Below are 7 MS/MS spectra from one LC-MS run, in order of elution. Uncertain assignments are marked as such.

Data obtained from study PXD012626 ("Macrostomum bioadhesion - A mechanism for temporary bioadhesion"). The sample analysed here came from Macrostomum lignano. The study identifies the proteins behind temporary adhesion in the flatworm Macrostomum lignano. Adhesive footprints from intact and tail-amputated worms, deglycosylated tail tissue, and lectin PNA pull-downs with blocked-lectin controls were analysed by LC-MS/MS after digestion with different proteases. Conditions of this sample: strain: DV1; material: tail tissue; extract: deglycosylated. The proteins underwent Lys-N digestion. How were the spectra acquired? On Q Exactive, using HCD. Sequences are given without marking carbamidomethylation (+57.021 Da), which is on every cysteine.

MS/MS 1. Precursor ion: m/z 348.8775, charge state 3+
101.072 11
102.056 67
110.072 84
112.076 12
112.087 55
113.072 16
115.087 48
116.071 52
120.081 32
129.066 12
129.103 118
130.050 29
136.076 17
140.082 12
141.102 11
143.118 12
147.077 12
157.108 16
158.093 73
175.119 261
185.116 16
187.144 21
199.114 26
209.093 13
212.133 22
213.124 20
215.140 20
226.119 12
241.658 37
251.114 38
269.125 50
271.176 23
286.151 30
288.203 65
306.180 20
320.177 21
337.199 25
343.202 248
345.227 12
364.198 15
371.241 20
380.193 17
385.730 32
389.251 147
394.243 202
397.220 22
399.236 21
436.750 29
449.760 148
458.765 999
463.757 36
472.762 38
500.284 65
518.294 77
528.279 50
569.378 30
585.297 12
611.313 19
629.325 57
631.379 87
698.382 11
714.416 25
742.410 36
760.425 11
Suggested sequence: KERLETIR [secure, 99%]
Monoisotopic mass: 1043.6087 Da
Precursor mass error: +1.8 ppm
Intensity explained: 73%
Fragment ions:
102.056: immonium E
112.087: immonium R-NH3
157.108: y1-H2O
158.093: y1-NH3
175.119: y1
187.144: internal TI-CO
199.114: b3-NH3(2+)
215.140: internal TI
271.176: y2-NH3
286.151: internal ER
288.203: y2
306.180: y7(3+)
320.177: b5-NH3(2+)
343.202: precursor-NH3(3+)
371.241: y3-H2O
385.730: y6-NH3(2+)
389.251: y3
394.243: y6(2+)
397.220: b3-NH3
399.236: internal ERL
449.760: y7-H2O(2+)
458.765: y7(2+)
500.284: y4-H2O
518.294: y4
528.279: internal ERLE
631.379: y5

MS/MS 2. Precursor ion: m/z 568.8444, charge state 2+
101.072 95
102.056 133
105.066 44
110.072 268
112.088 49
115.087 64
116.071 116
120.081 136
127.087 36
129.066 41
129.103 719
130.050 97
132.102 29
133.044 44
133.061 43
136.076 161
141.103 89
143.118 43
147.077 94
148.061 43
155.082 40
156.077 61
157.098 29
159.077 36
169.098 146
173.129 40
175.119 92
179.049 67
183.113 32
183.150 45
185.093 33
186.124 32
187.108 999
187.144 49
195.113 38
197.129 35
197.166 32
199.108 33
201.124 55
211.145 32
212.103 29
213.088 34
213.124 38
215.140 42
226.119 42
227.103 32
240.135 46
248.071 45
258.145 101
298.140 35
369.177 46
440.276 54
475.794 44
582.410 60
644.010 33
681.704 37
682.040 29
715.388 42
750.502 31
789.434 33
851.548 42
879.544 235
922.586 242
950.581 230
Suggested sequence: KARILPAEAPA [probable, 90%]
Monoisotopic mass: 1135.6713 Da
Precursor mass error: +2.6 ppm
Intensity explained: 43%
Fragment ions:
102.056: immonium E
112.088: immonium R-NH3
169.098: y2-H2O
183.113: b2-NH3
187.108: y2
240.135: y3-H2O
258.145: y3
298.140: internal PAE
369.177: y4-H2O
440.276: b8(2+)
475.794: b9(2+)
582.410: b5
750.502: b7
851.548: a8
879.544: b8
922.586: a9
950.581: b9

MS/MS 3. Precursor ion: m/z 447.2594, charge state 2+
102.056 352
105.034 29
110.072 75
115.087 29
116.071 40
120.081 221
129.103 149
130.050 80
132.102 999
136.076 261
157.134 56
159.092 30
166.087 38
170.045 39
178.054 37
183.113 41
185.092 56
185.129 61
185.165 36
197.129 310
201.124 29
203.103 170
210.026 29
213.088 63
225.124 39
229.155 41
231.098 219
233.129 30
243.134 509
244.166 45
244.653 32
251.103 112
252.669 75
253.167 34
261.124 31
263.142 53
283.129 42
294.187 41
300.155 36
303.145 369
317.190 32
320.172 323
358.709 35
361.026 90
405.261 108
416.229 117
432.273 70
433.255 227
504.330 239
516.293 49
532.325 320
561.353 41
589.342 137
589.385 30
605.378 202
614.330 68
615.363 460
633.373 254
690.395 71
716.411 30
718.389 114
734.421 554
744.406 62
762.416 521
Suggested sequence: no peptide assigned

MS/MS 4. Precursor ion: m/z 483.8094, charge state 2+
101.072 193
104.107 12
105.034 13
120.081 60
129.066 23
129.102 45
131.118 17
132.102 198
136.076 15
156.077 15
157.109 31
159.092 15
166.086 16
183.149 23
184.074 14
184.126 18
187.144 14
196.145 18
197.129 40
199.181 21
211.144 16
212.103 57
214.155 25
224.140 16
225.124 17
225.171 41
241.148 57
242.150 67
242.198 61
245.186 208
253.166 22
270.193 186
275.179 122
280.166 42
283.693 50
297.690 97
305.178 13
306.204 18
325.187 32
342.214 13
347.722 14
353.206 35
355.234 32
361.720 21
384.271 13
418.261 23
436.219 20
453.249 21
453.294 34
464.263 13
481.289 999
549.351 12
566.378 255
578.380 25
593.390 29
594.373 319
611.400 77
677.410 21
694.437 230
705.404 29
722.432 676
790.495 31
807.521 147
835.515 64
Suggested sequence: PAVANRLIL [outside chance, 30%]; else something else [favoured, 70%]
Fragment ions:
132.102: y1
242.150: internal AVA
245.186: y2
305.178: b6(2+)
353.206: b7-NH3(2+)
361.720: b7(2+)
418.261: b8(2+)
436.219: b5-NH3
453.249: b5
694.437: a7
705.404: b7-NH3
722.432: b7
807.521: a8
835.515: b8

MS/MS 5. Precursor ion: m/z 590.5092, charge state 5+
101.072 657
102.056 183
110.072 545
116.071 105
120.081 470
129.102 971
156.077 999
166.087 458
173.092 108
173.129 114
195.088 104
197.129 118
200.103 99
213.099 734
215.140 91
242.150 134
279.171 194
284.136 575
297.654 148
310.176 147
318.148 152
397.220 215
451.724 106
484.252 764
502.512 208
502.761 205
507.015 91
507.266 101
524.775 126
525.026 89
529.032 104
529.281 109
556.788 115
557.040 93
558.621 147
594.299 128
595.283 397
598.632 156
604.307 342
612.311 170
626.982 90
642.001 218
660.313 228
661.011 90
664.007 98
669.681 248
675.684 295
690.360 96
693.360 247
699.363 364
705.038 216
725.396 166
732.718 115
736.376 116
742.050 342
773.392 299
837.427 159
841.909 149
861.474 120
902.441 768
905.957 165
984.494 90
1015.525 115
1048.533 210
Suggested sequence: KSAEAELRETSSRLDHLTAQLQSLAGH [probable, 90%]
Monoisotopic mass: 2947.5112 Da
Precursor mass error: -0.5 ppm
Intensity explained: 54%
Fragment ions:
101.072: immonium Q
102.056: immonium E
110.072: immonium H
156.077: y1
173.092: internal TA
195.088: y2-H2O
197.129: internal LT-H2O
200.103: internal AQ
213.099: y2
215.140: internal LT
242.150: internal QL
284.136: y3
297.654: y6-H2O(2+)
397.220: y4
484.252: y5
558.621: b15(3+)
594.299: y6-H2O
595.283: y6-NH3
604.307: b16(3+)
612.311: y6
642.001: b17(3+)
675.684: b18(3+)
699.363: b19(3+)
725.396: y7
742.050: b20(3+)
837.427: b15(2+)
905.957: b16(2+)
1048.533: b19(2+)

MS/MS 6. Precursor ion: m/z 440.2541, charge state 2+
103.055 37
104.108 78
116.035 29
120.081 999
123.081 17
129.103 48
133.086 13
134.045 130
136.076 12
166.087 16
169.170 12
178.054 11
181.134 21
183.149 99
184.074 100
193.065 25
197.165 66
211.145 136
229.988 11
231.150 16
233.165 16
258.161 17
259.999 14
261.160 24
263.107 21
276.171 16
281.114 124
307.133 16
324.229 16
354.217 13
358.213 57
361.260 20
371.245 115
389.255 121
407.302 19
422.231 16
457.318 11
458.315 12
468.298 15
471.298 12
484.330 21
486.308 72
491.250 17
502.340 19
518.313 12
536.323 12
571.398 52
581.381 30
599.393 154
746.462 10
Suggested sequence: PIFIKDF [favoured, 75%]; else something else [outside chance, 25%]
Fragment ions:
120.081: immonium F
166.087: y1
183.149: a2
211.145: b2
233.165: internal IF-CO
261.160: internal IF
281.114: y2
358.213: b3
389.255: internal FIK
471.298: b4
502.340: internal IFIK
571.398: a5
581.381: b5-H2O
599.393: b5

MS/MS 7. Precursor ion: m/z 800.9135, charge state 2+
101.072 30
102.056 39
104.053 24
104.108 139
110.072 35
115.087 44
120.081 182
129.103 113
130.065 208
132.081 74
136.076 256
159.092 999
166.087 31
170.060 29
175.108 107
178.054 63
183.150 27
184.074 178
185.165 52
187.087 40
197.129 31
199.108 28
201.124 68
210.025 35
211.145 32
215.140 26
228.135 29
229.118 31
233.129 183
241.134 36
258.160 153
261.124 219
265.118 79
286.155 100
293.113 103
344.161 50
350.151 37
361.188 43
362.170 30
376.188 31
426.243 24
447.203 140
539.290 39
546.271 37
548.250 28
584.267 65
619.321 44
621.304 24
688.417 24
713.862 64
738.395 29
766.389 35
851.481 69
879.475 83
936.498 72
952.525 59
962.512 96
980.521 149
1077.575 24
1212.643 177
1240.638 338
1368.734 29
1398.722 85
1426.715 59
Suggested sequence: unknown